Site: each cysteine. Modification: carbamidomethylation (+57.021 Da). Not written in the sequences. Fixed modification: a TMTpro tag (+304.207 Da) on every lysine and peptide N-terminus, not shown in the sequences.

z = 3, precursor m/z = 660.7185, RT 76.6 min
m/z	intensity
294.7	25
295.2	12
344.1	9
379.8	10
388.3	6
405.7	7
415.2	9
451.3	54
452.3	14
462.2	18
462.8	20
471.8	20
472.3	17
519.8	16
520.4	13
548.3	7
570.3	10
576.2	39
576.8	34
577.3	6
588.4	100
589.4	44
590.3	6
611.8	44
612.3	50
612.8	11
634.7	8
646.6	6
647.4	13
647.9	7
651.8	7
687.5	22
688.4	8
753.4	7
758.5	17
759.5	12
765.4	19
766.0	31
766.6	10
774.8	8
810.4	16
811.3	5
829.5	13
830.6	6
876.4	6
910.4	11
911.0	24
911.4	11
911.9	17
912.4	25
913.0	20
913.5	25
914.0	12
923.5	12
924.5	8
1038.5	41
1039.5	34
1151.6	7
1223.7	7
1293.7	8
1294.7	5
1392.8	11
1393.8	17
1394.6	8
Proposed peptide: ATFEGIDIAAVHK
Reliability: very high, 99%
Modifications: only the fixed ones; Chemical formula: C78[13C]14H148N18[15N]4O25; Theoretical neutral mass: 1979.1337 Da; Share of listed intensity explained: 60%; Backbone bonds with an ion: 9 of 12; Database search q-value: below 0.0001; Protein: Dihydrolipoyl dehydrogenase (KY5_2165, A0A291Q6R6); Organism: Streptomyces formicae; Neutral mass: 1979.134 Da; Residues whose order the peaks leave open: A1-E4
What each peak is:
294.7 y2²⁺
344.1 y3²⁺
379.8 y4²⁺
405.7 b5²⁺
415.2 y5²⁺
451.3 y1
452.3 y1 13C
462.2 b6²⁺
471.8 y6²⁺
519.8 b7²⁺
570.3 y2-H2O
576.2 b8²⁺
588.4 y2
589.4 y2 13C
612.3 b9²⁺
647.4 b10²⁺
687.5 y3
688.4 y3 13C
753.4 b4
758.5 y4
765.4 b12²⁺
810.4 b5
811.3 b5 13C
829.5 y5
830.6 y5 13C
923.5 b6
924.5 b6 13C
1038.5 b7
1039.5 b7 13C
1151.6 b8
1293.7 b10
1294.7 b10 13C
1392.8 b11

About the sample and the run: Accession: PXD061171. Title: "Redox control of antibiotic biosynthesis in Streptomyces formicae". Sample source (organism): Streptomyces formicae. Recorded for this sample: material: whole-cell biomass; medium: SFM agar; time: 5 days growth. Proteins were digested with trypsin. Instrument = Orbitrap Eclipse; fragmentation = CID. The fragment scans are low resolution (about ±0.5 m/z).